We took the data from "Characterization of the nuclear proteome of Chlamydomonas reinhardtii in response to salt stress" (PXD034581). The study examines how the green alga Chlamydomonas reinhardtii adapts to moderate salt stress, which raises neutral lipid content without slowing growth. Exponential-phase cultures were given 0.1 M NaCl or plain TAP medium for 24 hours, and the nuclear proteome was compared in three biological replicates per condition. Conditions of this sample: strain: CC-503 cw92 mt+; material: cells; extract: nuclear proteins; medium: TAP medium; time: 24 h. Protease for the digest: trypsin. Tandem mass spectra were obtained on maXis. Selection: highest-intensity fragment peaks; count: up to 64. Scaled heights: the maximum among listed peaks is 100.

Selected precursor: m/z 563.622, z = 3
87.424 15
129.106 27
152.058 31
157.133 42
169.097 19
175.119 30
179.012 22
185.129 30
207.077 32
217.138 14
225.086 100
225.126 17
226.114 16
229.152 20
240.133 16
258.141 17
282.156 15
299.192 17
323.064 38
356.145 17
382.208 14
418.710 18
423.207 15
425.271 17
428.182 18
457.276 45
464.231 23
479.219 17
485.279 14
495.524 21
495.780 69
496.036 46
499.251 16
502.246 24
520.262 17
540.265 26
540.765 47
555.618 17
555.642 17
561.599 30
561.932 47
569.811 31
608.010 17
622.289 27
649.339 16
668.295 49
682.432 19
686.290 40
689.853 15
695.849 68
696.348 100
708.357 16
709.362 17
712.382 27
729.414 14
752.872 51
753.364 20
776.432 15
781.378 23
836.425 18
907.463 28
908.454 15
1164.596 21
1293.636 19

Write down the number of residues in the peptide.
14 residues.

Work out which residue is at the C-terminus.
That is lysine (K).

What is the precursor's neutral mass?
1687.844 Da = 3 × (m/z − 1.00728).

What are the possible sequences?
ALNPEEKAQFEREK
Posterior probability: 0.99

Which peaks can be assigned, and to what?
y11^2+ M+1 696.348
y11^2+ 695.849
y12^2+ 752.872
a2 157.133
b2 185.129
y7 907.463
y12^3+ 502.246
y9 1164.596
y10 1293.636
y6^2+ 418.710
y6 836.425
y2-18 258.141
y5 708.357